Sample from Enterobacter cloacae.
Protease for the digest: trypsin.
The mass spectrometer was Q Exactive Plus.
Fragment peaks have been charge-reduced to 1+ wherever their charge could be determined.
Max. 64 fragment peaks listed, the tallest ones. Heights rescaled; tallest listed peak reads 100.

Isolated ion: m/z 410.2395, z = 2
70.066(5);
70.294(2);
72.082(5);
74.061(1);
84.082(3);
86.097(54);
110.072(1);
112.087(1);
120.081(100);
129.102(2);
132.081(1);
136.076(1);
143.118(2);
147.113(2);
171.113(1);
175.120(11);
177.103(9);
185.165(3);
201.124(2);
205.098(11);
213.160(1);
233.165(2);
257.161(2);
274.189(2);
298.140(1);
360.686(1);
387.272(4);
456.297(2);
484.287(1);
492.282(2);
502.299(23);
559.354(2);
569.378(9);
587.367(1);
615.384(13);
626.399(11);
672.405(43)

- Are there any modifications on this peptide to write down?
  The answer is yes: formylation on S4.

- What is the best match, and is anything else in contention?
  FGLS[Formyl]LVR, high

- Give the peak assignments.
  immonium V (72.082), immonium L/I (86.097), immonium R-NH3 (112.087), immonium F (120.081), int(GL-CO) (143.118), int(GL) (171.113), y_1 (175.120), a_2 (177.103), int(LV-CO) (185.165), b_2 (205.098), int(LV) (213.160), y_2-NH3 (257.161), y_2 (274.189), y_3 (387.272), y_4-H2O (484.287), y_4 (502.299), y_5 (615.384), y_6 (672.405)